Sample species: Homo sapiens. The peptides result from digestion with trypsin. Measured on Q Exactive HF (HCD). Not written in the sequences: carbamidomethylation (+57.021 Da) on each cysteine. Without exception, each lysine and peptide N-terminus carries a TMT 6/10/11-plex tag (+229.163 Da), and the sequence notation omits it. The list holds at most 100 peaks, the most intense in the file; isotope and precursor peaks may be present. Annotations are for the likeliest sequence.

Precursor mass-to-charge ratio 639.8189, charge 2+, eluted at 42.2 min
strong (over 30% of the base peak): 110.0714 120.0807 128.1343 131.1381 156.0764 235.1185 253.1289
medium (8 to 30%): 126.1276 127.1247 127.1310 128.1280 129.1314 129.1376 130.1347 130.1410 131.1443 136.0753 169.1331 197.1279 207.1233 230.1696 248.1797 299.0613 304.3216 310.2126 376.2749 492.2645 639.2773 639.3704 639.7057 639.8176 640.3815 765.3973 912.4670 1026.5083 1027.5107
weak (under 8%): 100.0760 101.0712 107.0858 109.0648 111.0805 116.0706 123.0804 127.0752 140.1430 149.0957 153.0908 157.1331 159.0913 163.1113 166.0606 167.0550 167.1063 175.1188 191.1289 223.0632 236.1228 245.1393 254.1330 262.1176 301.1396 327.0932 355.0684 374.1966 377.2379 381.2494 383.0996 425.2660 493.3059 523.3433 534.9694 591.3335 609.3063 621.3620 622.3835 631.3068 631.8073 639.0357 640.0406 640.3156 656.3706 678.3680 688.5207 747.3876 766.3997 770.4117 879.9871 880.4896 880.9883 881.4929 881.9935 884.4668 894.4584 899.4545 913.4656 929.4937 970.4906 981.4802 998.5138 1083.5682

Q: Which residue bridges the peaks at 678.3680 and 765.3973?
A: The step is 87.0293; serine (S) has residue mass 87.0320 and matches it.

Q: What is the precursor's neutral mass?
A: Neutral mass: 1277.623 Da; formula: (m/z − 1.00728) × 2.

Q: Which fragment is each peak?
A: 110.0714 -> imm(H), 120.0807 -> imm(F), 126.1276 -> reporter ion, 127.1247 -> reporter ion, 127.1310 -> reporter ion, 128.1280 -> reporter ion, 128.1343 -> reporter ion, 129.1314 -> reporter ion, 129.1376 -> reporter ion, 130.1347 -> reporter ion, 130.1410 -> reporter ion, 131.1381 -> reporter ion, 131.1443 -> reporter ion, 156.0764 -> y1, 230.1696 -> intact tag, 235.1185 -> y2-H2O, 236.1228 -> y2-H2O isotope, 253.1289 -> y2, 254.1330 -> y2 isotope, 262.1176 -> internal-FN, 301.1396 -> y5^2+, 377.2379 -> b1, 492.2645 -> b2, 591.3335 -> b3, 631.3068 -> precursor-NH3^2+, 631.8073 -> precursor-NH3^2+ isotope, 639.8176 -> precursor^2+, 640.3156 -> precursor^2+ isotope, 678.3680 -> b4, 747.3876 -> b5-H2O, 765.3973 -> b5, 766.3997 -> b5 isotope, 884.4668 -> a6, 894.4584 -> b6-H2O, 912.4670 -> b6, 913.4656 -> b6 isotope, 998.5138 -> a7, 1026.5083 -> b7, 1027.5107 -> b7 isotope

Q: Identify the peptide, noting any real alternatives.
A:
  FDVSSFNPH 0.99

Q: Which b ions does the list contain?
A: b1, b2, b3, b4, b5, b6 and b7.

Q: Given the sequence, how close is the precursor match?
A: The computed m/z is 639.8194; the error is therefore -0.9 ppm.

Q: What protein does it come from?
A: Serum paraoxonase/arylesterase 1 (PON1, P27169), residues 107 to 115.